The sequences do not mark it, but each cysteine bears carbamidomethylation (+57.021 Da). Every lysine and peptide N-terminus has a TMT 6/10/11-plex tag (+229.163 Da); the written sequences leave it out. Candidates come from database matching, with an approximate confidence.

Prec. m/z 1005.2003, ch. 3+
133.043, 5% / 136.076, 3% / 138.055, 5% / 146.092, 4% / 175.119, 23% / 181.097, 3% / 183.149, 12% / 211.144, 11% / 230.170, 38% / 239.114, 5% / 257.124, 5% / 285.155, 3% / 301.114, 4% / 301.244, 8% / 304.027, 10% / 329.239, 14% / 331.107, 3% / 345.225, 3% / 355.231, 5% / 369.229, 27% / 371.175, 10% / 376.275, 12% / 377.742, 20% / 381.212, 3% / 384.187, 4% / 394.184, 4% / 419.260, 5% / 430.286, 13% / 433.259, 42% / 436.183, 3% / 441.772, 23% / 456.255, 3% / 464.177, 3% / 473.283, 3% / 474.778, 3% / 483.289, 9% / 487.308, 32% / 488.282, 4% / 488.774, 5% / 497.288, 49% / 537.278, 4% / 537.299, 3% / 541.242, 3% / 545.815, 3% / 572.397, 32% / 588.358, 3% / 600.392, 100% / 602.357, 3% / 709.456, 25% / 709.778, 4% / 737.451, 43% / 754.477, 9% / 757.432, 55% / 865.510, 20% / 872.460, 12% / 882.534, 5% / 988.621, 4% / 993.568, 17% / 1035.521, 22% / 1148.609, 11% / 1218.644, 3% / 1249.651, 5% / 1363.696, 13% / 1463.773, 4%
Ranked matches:
1. VTGLHQQPLCTSVNTIYDNAVQGLR: 99%
Modified residues: only the fixed ones; Chemical formula: C127[13C]4H214N37[15N]O41S; Theoretical neutral mass: 3012.5654 Da; Precursor error: +4.5 ppm; Intensity explained: 81%; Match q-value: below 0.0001; Protein match: Leucine-rich repeat-containing protein 59 (Lrrc59, Q922Q8); Location: 268-292; Organism: Mus musculus; Neutral mass: 3012.579 Da; Order not shown by the fragments: C10-V13, N19-V21, G23-L24
Assignments: 175.119 = y1, 345.225 = y3, 473.283 = y4, 757.432 = y7, 872.460 = y8, 1035.521 = y9, 1148.609 = y10, 1249.651 = y11, 1363.696 = y12, 329.239 = b1, 430.286 = b2, 487.308 = b3, 600.392 = b4, 737.451 = b5, 369.229 = b5++, 865.510 = b6, 433.259 = b6++, 993.568 = b7, 497.288 = b7++, 545.815 = b8++, 602.357 = b9++, 456.255 = y4-NH3, 488.282 = b7-H2O++, 488.774 = b7-NH3++, 537.299 = b8-NH3++, 301.244 = a1, 572.397 = a4, 709.456 = a5, 183.149 = PL-CO internal, 211.144 = PL internal, 257.124 = QQ internal, 285.155 = NAV internal, 301.114 = DNA internal, 371.175 = PLC internal, 394.184 = HQQ internal, 464.177 = YDNA internal, 133.043 = immonium C(cam), 136.076 = immonium Y, 230.170 = tag ion

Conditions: The sample is from Mus musculus. The sample: material: liver. The protease used was trypsin. The instrument used was Q Exactive HF.